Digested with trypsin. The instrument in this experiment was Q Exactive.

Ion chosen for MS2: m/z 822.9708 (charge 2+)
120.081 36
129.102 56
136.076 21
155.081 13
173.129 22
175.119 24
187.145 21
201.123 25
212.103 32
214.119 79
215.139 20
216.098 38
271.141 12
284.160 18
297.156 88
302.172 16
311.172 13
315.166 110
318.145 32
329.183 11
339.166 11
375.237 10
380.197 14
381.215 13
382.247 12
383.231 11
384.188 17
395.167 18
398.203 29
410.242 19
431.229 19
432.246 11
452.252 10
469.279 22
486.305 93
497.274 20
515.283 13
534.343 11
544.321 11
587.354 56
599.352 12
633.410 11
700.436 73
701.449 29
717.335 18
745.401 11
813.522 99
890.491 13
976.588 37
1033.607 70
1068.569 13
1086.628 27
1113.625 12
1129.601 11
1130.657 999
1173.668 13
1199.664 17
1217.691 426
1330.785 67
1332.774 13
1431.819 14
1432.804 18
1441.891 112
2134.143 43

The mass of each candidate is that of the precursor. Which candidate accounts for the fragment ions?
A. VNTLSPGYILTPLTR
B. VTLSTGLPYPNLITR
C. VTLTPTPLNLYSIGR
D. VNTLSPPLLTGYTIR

A, i.e. VNTLSPGYILTPLTR.

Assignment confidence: 0.99
Peaks accounted for: 136.076 = immonium Y; 155.081 = internal-PG; 173.129 = internal-LS-CO; 175.119 = y1; 187.145 = internal-TL-CO; 201.123 = internal-LS; 214.119 = b2; 215.139 = internal-TL; 216.098 = internal-NT; 284.160 = internal-TLS-H2O; 297.156 = b3-H2O; 302.172 = internal-TLS; 311.172 = internal-NTL-H2O; 315.166 = b3; 318.145 = internal-PGY; 329.183 = internal-NTL; 410.242 = b4-H2O; 431.229 = internal-PGYI; 469.279 = y4-NH3; 486.305 = y4; 497.274 = b5-H2O; 515.283 = b5; 587.354 = y5; 700.436 = y6; 813.522 = y7; 976.588 = y8; 1033.607 = y9; 1113.625 = y10-NH3; 1130.657 = y10; 1217.691 = y11; 1330.785 = y12; 1431.819 = y13